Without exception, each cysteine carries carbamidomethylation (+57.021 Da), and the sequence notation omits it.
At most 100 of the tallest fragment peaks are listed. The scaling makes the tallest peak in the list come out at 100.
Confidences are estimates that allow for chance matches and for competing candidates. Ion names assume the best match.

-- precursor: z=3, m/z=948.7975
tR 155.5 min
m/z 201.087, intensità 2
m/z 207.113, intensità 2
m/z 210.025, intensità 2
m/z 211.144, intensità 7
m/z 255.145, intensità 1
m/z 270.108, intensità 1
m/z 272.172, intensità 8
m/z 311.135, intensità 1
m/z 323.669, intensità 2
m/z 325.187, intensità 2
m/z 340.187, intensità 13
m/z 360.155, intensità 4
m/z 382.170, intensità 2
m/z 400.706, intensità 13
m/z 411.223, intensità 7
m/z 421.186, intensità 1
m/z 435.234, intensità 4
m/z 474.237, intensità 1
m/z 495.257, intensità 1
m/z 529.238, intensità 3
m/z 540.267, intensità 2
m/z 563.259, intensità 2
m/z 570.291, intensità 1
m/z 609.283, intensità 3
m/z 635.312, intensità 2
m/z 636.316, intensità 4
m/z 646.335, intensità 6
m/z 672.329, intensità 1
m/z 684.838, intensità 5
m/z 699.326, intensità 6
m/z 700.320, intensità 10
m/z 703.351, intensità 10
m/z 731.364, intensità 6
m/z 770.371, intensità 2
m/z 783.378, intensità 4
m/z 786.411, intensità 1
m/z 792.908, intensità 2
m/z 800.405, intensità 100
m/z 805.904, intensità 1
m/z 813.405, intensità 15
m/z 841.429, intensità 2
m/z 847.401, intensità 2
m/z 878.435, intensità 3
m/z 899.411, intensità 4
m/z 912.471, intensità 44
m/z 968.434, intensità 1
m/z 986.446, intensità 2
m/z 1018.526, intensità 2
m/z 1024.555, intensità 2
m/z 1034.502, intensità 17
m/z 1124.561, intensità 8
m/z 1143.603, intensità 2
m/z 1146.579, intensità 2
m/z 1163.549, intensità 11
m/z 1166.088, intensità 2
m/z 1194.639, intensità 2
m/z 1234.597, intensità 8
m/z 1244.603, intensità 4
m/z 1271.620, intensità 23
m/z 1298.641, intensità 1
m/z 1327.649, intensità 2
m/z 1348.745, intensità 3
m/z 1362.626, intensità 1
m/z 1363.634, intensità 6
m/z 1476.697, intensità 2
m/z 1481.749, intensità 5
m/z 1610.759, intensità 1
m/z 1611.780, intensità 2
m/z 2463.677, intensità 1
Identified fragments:
* 272.17 = y2+ +PR
* 435.23 = y3+ +Y
* 646.34 = y5+ +PN
* 323.67 = y5++
* 703.35 = y6+ +G
* 800.41 = y7+ +P
* 400.71 = y7++
* 474.24 = y8++ +F
* 1034.50 = y9+ +S
* 1163.55 = y10+ +E
* 1234.60 = y11+ +A
* 1363.63 = y12+ +E
* 1476.70 = y13+ +L
* 421.19 = b3+ +AYW
* 563.26 = b5+ +AA
* 700.32 = b6+ +H
* 813.41 = b7+ +I
* 912.47 = b8+ +V
* 1124.56 = b10+ +PD
* 1271.62 = b11+ +F
* 636.32 = b11++
* 684.84 = b12++ +P
* 1481.75 = b13+ +L
* 805.90 = b14++ +E
* 841.43 = b15++ +A
* 255.15 = y2-NH3+
* 783.38 = y7-NH3+
* 609.28 = y11-NH3++
* 207.11 = a2+
* 672.33 = a6+
* 201.09 = int EA
* 211.14 = int PL
* 340.19 = int PLE
* 360.16 = int PDF
* 411.22 = int PLEA
* 529.24 = int PGPNY
* 540.27 = int PLEAE
* 570.29 = int PDFPL
Top candidate: AYWAAHIVPDFPLEAESFPGPNYPR
Conf.: 99%
Modifications: none; Molecular formula: C136H186N32O36; Theoretical neutral mass: 2843.3708 Da; Mass error: -0.0 ppm; Intensity explained: 84%; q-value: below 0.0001; Protein match: Glutathione S-transferase omega (C02D5.4, D7SFI3); Location: 188-212; Protein's organism: Caenorhabditis elegans; Measured neutral mass: 2843.371 Da

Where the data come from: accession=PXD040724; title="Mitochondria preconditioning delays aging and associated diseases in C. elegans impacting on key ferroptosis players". The sample under study is from Caenorhabditis elegans. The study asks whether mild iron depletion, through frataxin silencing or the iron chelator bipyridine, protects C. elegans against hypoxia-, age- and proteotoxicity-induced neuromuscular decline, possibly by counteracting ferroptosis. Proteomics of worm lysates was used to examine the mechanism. Sample details: material: whole worms; extract: tryptic digest of worm lysate. The proteins had been digested by trypsin. These spectra were measured on Q Exactive.